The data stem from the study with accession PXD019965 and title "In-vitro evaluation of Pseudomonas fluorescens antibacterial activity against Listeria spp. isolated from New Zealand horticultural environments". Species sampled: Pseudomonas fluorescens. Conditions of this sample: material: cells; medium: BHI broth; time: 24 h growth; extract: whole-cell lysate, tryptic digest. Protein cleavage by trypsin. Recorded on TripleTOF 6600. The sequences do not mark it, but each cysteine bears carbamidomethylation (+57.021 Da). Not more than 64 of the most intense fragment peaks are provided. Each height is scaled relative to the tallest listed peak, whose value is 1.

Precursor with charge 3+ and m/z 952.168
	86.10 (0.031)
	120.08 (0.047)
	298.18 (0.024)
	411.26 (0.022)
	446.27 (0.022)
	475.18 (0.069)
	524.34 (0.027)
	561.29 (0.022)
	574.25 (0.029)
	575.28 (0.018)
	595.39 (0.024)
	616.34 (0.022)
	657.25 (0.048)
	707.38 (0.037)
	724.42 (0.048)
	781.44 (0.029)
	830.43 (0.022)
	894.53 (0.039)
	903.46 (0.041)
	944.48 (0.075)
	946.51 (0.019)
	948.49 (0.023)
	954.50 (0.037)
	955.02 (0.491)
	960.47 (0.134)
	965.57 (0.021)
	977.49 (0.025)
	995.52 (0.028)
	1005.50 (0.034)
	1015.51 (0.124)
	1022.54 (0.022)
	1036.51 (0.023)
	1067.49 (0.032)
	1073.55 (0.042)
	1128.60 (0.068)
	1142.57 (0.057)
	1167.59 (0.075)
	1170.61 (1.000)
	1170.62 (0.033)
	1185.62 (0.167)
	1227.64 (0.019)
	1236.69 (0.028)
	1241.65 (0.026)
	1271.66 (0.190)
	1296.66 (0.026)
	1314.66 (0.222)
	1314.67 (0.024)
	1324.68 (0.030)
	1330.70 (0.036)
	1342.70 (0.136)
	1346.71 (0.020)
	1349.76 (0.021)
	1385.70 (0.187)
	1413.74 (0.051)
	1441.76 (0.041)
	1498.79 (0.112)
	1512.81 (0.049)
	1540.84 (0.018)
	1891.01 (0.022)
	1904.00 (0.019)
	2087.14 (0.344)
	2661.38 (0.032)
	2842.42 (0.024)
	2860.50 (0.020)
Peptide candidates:
#1 TAPGPLNSTAGSLFVVATPIGNLDDISAR (confidence 0.90)
Modified residues: none
Chemical formula: C125H204N34O42
Bond coverage: 11 of 28
Measured neutral mass: 2853.482 Da
Marked peaks:
	86.10 (0.031) Imm-L/I
	120.08 (0.047) Imm-F
	298.18 (0.024) ?
	411.26 (0.022) ?
	446.27 (0.022) y4
	475.18 (0.069) ?
	524.34 (0.027) ?
	561.29 (0.022) y5
	574.25 (0.029) ?
	575.28 (0.018) ?
	595.39 (0.024) ?
	616.34 (0.022) ?
	657.25 (0.048) ?
	707.38 (0.037) ?
	724.42 (0.048) ?
	781.44 (0.029) ?
	830.43 (0.022) ?
	894.53 (0.039) ?
	903.46 (0.041) y8
	944.48 (0.075) ?
	946.51 (0.019) precursor-NH3(3+)
	948.49 (0.023) ?
	954.50 (0.037) ?
	955.02 (0.491) ?
	960.47 (0.134) y9
	965.57 (0.021) ?
	977.49 (0.025) ?
	995.52 (0.028) ?
	1005.50 (0.034) ?
	1015.51 (0.124) ?
	1022.54 (0.022) ?
	1036.51 (0.023) b12-H2O
	1067.49 (0.032) ?
	1073.55 (0.042) y10
	1128.60 (0.068) ?
	1142.57 (0.057) ?
	1167.59 (0.075) b13
	1170.61 (1.000) y11
	1170.62 (0.033) ?
	1185.62 (0.167) ?
	1227.64 (0.019) ?
	1236.69 (0.028) ?
	1241.65 (0.026) ?
	1271.66 (0.190) y12
	1296.66 (0.026) b14-H2O
	1314.66 (0.222) ?
	1314.67 (0.024) b14
	1324.68 (0.030) y13-H2O
	1330.70 (0.036) ?
	1342.70 (0.136) y13
	1346.71 (0.020) ?
	1349.76 (0.021) ?
	1385.70 (0.187) ?
	1413.74 (0.051) b15
	1441.76 (0.041) y14
	1498.79 (0.112) ?
	1512.81 (0.049) b16
	1540.84 (0.018) y15
	1891.01 (0.022) ?
	1904.00 (0.019) ?
	2087.14 (0.344) ?
	2661.38 (0.032) ?
	2842.42 (0.024) ?
	2860.50 (0.020) ?